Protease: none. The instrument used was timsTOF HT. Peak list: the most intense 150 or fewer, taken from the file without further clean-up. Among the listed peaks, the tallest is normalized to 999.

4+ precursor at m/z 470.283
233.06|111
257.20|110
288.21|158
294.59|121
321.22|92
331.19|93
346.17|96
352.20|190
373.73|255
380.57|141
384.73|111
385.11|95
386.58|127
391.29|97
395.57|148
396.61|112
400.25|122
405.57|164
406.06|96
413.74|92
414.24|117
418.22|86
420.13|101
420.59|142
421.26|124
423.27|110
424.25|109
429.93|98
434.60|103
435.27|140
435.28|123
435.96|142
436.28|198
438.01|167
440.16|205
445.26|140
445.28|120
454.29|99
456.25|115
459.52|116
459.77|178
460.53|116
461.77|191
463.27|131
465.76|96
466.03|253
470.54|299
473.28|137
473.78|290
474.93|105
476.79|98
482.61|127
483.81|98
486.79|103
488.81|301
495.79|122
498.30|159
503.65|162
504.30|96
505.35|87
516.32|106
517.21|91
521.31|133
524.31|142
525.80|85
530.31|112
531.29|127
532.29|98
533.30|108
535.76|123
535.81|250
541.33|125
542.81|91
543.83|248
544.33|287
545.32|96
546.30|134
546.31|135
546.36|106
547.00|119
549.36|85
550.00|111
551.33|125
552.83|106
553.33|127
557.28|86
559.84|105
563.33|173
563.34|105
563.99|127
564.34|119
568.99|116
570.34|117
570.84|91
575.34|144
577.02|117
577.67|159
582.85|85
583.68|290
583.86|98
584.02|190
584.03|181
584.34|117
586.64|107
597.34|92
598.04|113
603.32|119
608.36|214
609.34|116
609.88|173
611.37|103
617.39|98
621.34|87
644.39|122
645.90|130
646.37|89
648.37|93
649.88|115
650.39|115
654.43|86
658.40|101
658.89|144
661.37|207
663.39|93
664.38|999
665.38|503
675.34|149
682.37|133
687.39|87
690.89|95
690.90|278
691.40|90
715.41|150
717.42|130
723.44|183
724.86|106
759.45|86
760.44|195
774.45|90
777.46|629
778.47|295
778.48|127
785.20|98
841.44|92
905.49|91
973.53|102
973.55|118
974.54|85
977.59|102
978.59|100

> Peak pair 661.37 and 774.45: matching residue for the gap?
With a residue mass of 113.08, leucine or isoleucine (L/I) matches the gap of 113.08.

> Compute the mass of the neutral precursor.
Applying (m/z − 1.00728) × 4 yields 1877.103 Da.

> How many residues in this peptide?
It has 15 residues.

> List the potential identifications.
(+42.01)-AQKKYLQAKLTQFLR
Probability correct: 0.99

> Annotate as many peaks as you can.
{"288.21": "y2", "331.19": "b5²⁺", "352.20": "b3-H2O", "435.27": "y3", "466.03": "precursor-NH3⁴⁺", "488.81": "y8²⁺", "498.30": "b4", "542.81": "b9-NH3²⁺", "543.83": "y9-H2O²⁺", "544.33": "y9-H2O²⁺ iso1", "545.32": "y4-H2O", "546.30": "y4-NH3", "551.33": "b9²⁺", "552.83": "y9²⁺", "553.33": "y9²⁺ iso1", "563.33": "y4", "646.37": "y5-H2O", "649.88": "b11-NH3²⁺", "650.39": "b11-NH3²⁺ iso1", "661.37": "b5", "664.38": "y5", "665.38": "y5 iso1", "690.90": "y11²⁺", "691.40": "y11²⁺ iso1", "759.45": "y6-H2O", "760.44": "y6-NH3", "774.45": "b6", "777.46": "y6", "778.47": "y6 iso1", "973.55": "b8", "974.54": "b8 iso1"}

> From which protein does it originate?
NEDD8 ultimate buster 1 (Nub1, P54729), residues 2 to 16.

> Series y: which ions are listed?
y2, y3, y4, y5, y6, y8, y9 and y11.